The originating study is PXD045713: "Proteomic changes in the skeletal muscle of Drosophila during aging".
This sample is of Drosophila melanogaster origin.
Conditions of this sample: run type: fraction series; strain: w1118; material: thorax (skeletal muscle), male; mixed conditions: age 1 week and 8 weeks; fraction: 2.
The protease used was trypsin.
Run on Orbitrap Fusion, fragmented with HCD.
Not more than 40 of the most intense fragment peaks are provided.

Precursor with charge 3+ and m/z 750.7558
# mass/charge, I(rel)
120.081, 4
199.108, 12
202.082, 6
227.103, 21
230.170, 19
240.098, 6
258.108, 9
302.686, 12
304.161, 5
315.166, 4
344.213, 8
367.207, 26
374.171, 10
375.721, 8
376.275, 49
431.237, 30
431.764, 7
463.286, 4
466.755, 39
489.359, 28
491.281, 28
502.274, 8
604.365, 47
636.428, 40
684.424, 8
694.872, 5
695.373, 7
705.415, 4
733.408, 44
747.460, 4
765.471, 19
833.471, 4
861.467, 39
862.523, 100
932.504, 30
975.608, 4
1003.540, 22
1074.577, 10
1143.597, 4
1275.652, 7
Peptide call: (tmt)-NFLEQAAASNLPEFLK(tmt)
Certainty: very high, 99%
Elemental formula: C98[13C]8H166N22[15N]2O29; Mass error: -0.3 ppm; Share of listed intensity explained: 80%; Cleavages seen: 14 of 15; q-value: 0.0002; Source protein: Importin subunit beta (Fs(2)Ket, O18388); Protein positions: 29-44; Organism: Drosophila melanogaster; Order not shown by the fragments: S9-N10
Peak identities: 120.081 = immonium F, 199.108 = int PE-CO, 202.082 = int SN, 227.103 = int PE, 230.170 = cleaved tag, 240.098 = int EQ-H2O, 258.108 = int EQ, 315.166 = int SNL, 344.213 = b(1), 374.171 = int PEF, 376.275 = y(1), 431.764 = y(5) 2+, 463.286 = a(2), 489.359 = y(2), 491.281 = b(2), 604.365 = b(3), 636.428 = y(3), 705.415 = a(4), 733.408 = b(4), 747.460 = y(4)-H2O, 765.471 = y(4), 833.471 = a(5), 861.467 = b(5), 862.523 = y(5), 932.504 = b(6), 975.608 = y(6), 1003.540 = b(7), 1074.577 = b(8), 1143.597 = b(9)-H2O, 1275.652 = b(10)